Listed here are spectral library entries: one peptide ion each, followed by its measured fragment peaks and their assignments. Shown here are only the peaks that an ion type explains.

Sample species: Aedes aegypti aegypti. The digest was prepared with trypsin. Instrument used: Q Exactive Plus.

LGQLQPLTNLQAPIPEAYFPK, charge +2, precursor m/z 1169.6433
[101.071,27] imm(Q)
[120.081,4] imm(F)
[129.102,5] y1-H2O
[147.113,6] y1
[171.113,6] b2
[183.149,7] internal PL-CO
[186.087,19] internal GQ
[211.144,7] internal PL
[214.154,5] internal QL-CO
[226.154,6] y2-H2O
[227.102,5] internal PE
[242.149,23] internal QL
[244.165,44] y2
[271.176,6] a3
[294.180,4] internal PLT-H2O
[298.139,14] internal PEA
[299.171,100] b3
[312.191,6] internal PLT
[329.182,3] internal LTN
[339.201,4] internal LQP
[370.208,6] internal QLQ
[384.260,15] a4
[391.233,23] y3
[395.228,4] b4-NH3
[412.255,35] b4
[426.234,9] internal PLTN
[427.230,21] internal GQLQ
[461.202,9] internal PEAY
[508.274,4] internal PIPEA
[512.319,8] a5
[522.300,9] b5-H2O
[523.286,16] b5-NH3
[539.318,17] internal PLTNL
[540.314,32] b5
[554.296,10] y4
[608.272,14] internal PEAYF
[625.333,15] y5
[637.367,6] b6
[667.375,14] internal PLTNLQ
[671.338,5] internal PIPEAY
[750.448,8] b7
[834.473,4] b8-NH3
[851.425,74] y7
[891.477,6] y16-NH3++
[899.989,10] y16++
[900.490,12] y16++ isotope
[955.012,6] y17-H2O++
[964.512,5] y8
[965.539,5] b9
[1061.566,71] y9
[1078.625,8] b10
[1132.602,37] y10
[1189.661,3] b11-NH3
[1242.657,5] y11-H2O
[1243.639,16] y11-NH3
[1260.668,21] y11
[1277.719,6] b12
[1373.745,13] y12
[1487.795,18] y13
[1588.838,16] y14
[1701.918,3] y15
[1702.915,4] y15 isotope
[1781.947,6] y16-NH3
[1798.972,71] y16
[1910.011,4] y17-NH3
Conf.: very high, 99%

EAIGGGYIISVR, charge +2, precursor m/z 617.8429
[102.055,5] a1
[136.076,33] imm(Y)
[157.134,6] internal AI-CO
[171.113,5] internal IG
[173.092,19] a2
[173.128,3] internal IS-CO
[175.119,12] y1
[183.076,10] b2-H2O
[185.128,3] internal AI
[201.087,41] b2
[201.123,3] internal IS
[228.134,7] internal IGG
[274.187,4] y2
[296.161,6] b3-H2O
[335.135,4] internal GGGY
[353.181,4] b4-H2O
[361.221,13] y3
[410.202,3] b5-H2O
[467.225,5] b6-H2O
[474.302,17] y4
[587.388,18] y5
[630.293,3] b7-H2O
[750.455,7] y6
[807.474,13] y7
[864.493,28] y8
[921.514,100] y9
[1034.598,14] y10
Conf.: very high, 99%

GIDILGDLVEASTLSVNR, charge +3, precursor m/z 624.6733
[102.055,7] imm(E)
[143.118,67] a2
[161.092,1] internal ST-CO
[171.113,33] b2
[175.119,12] y1
[185.165,3] internal LV-CO
[187.144,6] internal TL-CO
[189.087,4] internal ST
[199.181,3] internal IL-CO
[201.086,3] internal EA
[201.123,27] internal LS
[213.160,5] internal LV
[215.139,1] internal TL
[227.175,4] internal IL
[229.118,24] internal ID
[258.145,6] a3
[272.136,7] y2-NH3
[284.196,3] internal ILG
[286.139,100] b3
[289.162,9] y2
[328.187,3] internal DLV
[342.201,7] internal IDI
[371.231,19] a4
[385.207,9] internal GDLV
[388.230,17] y3
[399.223,38] b4
[458.235,5] y4-NH3
[475.262,71] y4
[484.313,8] a5
[512.308,7] b5
[588.345,37] y5
[671.380,1] y6-H2O
[684.353,6] b7
[689.393,25] y6
[758.412,3] y7-H2O
[776.425,38] y7
[779.426,3] b8-H2O
[797.437,5] b8
[829.452,5] y8-H2O
[830.442,3] y8-NH3
[847.462,33] y8
[896.506,3] b9
[958.492,10] y9-H2O
[976.503,43] y9
[1057.559,1] y10-H2O
[1075.573,12] y10
[1188.650,4] y11
[1360.696,3] y13
Conf.: high, 95%

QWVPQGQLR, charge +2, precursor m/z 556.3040
[101.072,1] a1
[159.092,1] imm(W)
[175.119,4] y1
[226.118,4] internal PQ
[287.150,17] a2
[297.134,22] b2-H2O
[298.115,7] b2-NH3
[315.144,14] b2
[341.186,3] y6-NH3++
[349.700,24] y6++
[396.202,10] b3-H2O
[411.198,2] internal PQGQ
[414.213,9] b3
[473.283,8] y4
[524.283,2] internal PQGQL
[547.298,16] p-H2O++
[601.341,6] y5
[681.367,5] y6-NH3
[698.393,100] y6
[797.461,23] y7
[983.539,2] y8
Conf.: very high, 99%

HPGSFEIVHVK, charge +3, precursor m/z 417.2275
[102.055,31] imm(E)
[110.072,85] imm(H)
[120.081,100] imm(F)
[127.087,3] internal PG-CO
[129.102,58] y1-H2O
[130.086,12] y1-NH3
[147.113,16] y1
[155.081,6] internal PG
[185.165,10] internal IV-CO
[192.124,1] y3++
[209.140,12] internal VH-CO
[213.160,3] internal IV
[224.102,2] internal PGS-H2O
[235.119,27] b2
[237.135,34] internal VH
[242.114,5] internal PGS
[246.181,10] y2
[274.129,7] b3-H2O
[336.202,12] internal VHV
[350.219,13] internal IVH
[353.715,2] y6-H2O++
[361.158,10] b4-H2O
[379.172,15] b4
[383.240,21] y3
[389.181,2] internal PGSF
[449.286,4] internal IVHV
[482.309,23] y4
[498.249,5] a5
[508.227,14] b5-H2O
[518.222,7] internal PGSFE
[526.241,17] b5
[595.391,16] y5
[637.270,10] b6-H2O
[655.281,16] b6
[706.426,5] y6-H2O
[724.430,5] y6
[750.355,1] b7-H2O
[768.366,1] b7
[867.444,1] b8
[1015.552,3] y9
Conf.: very high, 99%

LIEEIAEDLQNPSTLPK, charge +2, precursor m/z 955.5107
[102.055,4] imm(E)
[129.102,16] y1-H2O
[130.086,4] y1-NH3
[147.113,11] y1
[185.128,6] internal IA
[199.180,84] a2
[201.087,6] internal AE
[215.139,7] internal TL
[226.155,14] y2-H2O
[227.175,70] b2
[231.097,5] internal EE-CO
[241.080,8] internal EE-H2O
[243.109,4] internal QN
[243.133,19] internal IE
[244.165,96] y2
[259.092,50] internal EE
[268.129,4] internal PST-H2O
[286.139,4] internal PST
[314.171,9] internal EIA
[316.113,6] internal AED
[338.209,3] b3-H2O
[354.166,19] internal IEE-H2O
[356.218,38] b3
[357.251,18] y3
[372.176,54] internal IEE
[399.222,6] internal PSTL
[429.198,8] internal IAED
[443.213,15] internal EEIA
[457.265,17] a4
[458.300,9] y4
[467.250,10] b4-H2O
[485.260,100] b4
[545.330,5] y5
[570.349,14] a5
[598.344,18] b5
[624.376,6] y6-H2O
[642.382,82] y6
[669.382,11] b6
[756.425,43] y7
[798.425,6] b7
[866.476,4] y8-H2O
[867.460,11] y8-NH3
[884.482,29] y8
[895.436,6] b8-H2O
[913.448,16] b8
[997.567,28] y9
[1026.535,6] b9
[1095.569,4] y10-NH3
[1112.593,43] y10
[1223.621,7] y11-H2O
[1241.636,50] y11
[1268.642,4] b11
[1294.658,5] y12-H2O
[1295.653,8] y12-NH3
[1312.674,94] y12
[1425.755,24] y13
[1554.800,11] y14
[1683.843,12] y15
Conf.: very high, 99%